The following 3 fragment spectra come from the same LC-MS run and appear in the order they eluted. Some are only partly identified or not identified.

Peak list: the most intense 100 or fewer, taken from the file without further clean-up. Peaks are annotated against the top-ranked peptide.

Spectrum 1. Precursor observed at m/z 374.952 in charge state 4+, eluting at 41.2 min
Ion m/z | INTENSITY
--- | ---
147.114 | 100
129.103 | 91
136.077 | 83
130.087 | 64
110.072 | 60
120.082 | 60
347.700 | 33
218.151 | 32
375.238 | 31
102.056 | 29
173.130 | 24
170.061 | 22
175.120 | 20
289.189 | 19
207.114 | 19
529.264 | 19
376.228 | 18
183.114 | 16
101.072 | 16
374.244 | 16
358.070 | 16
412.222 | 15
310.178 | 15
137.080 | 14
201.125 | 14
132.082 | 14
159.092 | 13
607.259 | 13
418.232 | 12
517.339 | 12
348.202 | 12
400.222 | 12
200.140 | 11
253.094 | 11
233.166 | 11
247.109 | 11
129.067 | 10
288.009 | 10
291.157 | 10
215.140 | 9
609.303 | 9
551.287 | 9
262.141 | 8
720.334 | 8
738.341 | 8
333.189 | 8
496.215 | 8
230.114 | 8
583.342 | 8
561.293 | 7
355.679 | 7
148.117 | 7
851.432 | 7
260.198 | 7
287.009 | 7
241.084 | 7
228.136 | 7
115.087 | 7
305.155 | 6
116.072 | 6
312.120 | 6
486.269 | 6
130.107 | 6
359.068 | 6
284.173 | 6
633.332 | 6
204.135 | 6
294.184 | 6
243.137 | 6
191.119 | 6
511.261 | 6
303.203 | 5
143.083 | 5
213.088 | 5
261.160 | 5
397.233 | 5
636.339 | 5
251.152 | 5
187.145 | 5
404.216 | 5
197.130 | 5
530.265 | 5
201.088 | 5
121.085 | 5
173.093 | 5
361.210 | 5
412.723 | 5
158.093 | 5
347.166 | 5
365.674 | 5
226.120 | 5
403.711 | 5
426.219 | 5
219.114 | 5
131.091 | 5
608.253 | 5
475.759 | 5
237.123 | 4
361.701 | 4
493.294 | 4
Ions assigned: 147.11 y1, 218.15 y2, 289.19 y3, 418.23 y4, 253.09 b2, 496.22 b4, 609.30 b5, 305.16 b5(2+), 361.70 b6(2+), 851.43 b7, 426.22 b7(2+), 475.76 b8(2+), 129.10 y1-H2O, 130.09 y1-NH3, 200.14 y2-H2O, 201.13 y2-NH3, 400.22 y4-H2O, 529.26 y5-NH3, 101.07 Imm-Q, 102.06 Imm-E, 110.07 Imm-H, 130.11 y1-H2O isotope, 131.09 y1-NH3 isotope, 148.12 y1 isotope, 530.27 y5-NH3 isotope
Potential peptides:
* HDKDILEVQEAAK with an M+1 precursor	99%
Modified residues: none
Chemical formula: C64H106N18O23
Bond coverage: 10 of 12
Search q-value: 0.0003

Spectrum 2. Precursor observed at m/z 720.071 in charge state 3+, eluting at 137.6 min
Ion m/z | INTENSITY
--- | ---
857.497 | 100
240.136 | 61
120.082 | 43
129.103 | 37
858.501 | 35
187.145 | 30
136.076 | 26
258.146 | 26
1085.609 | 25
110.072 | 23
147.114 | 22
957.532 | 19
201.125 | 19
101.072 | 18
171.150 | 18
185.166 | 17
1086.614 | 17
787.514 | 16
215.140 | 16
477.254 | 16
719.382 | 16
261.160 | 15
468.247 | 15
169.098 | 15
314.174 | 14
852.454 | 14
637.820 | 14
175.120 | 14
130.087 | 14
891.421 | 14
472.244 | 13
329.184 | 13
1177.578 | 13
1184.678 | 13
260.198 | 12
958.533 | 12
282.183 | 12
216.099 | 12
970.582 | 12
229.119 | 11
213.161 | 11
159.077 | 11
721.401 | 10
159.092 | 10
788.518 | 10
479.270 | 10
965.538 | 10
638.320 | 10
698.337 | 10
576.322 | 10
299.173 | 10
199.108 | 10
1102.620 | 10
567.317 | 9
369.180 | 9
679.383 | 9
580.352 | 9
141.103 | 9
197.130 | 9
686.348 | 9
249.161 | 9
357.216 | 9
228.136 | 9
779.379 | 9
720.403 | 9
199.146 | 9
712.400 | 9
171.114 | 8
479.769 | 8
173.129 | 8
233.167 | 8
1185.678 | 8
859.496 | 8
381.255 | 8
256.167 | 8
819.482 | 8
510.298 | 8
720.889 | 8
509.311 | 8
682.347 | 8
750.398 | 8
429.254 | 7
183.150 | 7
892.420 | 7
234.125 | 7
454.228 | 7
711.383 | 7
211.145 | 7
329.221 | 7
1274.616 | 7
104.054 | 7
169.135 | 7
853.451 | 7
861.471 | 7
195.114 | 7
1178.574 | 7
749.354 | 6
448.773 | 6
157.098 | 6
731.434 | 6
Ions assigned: none
Potential peptides: no peptide assigned

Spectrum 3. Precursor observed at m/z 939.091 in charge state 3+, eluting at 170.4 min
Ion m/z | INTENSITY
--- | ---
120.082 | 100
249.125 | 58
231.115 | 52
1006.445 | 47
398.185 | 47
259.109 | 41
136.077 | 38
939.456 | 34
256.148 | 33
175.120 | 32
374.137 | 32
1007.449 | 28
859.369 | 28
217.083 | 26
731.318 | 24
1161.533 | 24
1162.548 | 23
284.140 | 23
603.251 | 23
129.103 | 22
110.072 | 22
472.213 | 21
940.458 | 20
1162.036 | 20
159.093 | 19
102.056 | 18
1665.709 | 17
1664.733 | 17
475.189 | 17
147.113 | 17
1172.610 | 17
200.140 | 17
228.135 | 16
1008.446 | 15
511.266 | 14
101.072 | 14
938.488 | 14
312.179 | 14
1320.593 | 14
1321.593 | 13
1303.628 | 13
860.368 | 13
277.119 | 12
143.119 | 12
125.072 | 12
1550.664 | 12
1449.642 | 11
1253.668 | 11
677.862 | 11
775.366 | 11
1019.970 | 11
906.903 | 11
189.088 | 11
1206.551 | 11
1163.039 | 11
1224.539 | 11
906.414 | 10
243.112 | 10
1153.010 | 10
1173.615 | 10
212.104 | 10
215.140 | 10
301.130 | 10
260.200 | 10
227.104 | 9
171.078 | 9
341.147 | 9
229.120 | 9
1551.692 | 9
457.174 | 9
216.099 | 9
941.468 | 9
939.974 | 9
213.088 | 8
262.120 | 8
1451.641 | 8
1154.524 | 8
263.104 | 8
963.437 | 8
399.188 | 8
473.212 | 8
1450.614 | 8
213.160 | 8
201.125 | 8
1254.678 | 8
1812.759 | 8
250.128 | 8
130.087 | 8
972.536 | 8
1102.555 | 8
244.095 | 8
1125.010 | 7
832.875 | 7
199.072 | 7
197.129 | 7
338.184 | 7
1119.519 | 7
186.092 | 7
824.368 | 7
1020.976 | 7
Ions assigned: 175.12 y1, 312.18 y2, 472.21 y3, 603.25 y4, 731.32 y5, 859.37 y6, 1006.45 y7, 1119.52 y8, 1206.55 y9, 1320.59 y10, 1449.64 y11, 1550.66 y12, 1664.73 y13, 832.88 y13(2+), 906.41 y14(2+), 1019.97 y16(2+), 1161.53 y18(2+), 277.12 b2, 824.37 y13-NH3(2+), 1153.01 y18-NH3(2+), 259.11 b2-H2O, 374.14 b3-H2O, 475.19 b4-H2O, 102.06 a1, 249.13 a2, 189.09 int(DT-CO), 199.07 int(DT-H2O), 200.14 int(NL-CO), 201.13 int(SI), 216.10 int(NT), 217.08 int(DT), 228.14 int(NL), 244.10 int(EN), 256.15 int(PW-CO), 262.12 int(FN), 263.10 int(FD), 284.14 int(PW), 301.13 int(WN), 398.19 int(PWN), 511.27 int(PWNL), 101.07 Imm-Q, 110.07 Imm-H, 120.08 Imm-F, 159.09 Imm-W, 250.13 a2 isotope, 399.19 int(PWN) isotope, 473.21 y3 isotope, 860.37 y6 isotope, 1007.45 y7 isotope, 1008.45 y7 2nd isotope, 1162.04 y18(2+) isotope, 1162.55 y18(2+) 2nd isotope, 1321.59 y10 isotope
Potential peptides:
* EFDTPWNLFNTENSIFQQMC[+57.0215]HR with an M+1 precursor	99%
Modified residues: carbamidomethylation on C20
Chemical formula: C124H176N34O38S2
Bond coverage: 17 of 21
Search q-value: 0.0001

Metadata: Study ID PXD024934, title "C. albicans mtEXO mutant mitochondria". The sample was taken from Candida albicans. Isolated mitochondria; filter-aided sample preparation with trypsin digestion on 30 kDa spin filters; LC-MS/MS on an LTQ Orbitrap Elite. Sample conditions: material: isolated mitochondria; extract: FASP trypsin digest. Protease: trypsin. Recorded with HCD fragmentation (instrument: LTQ Orbitrap Elite).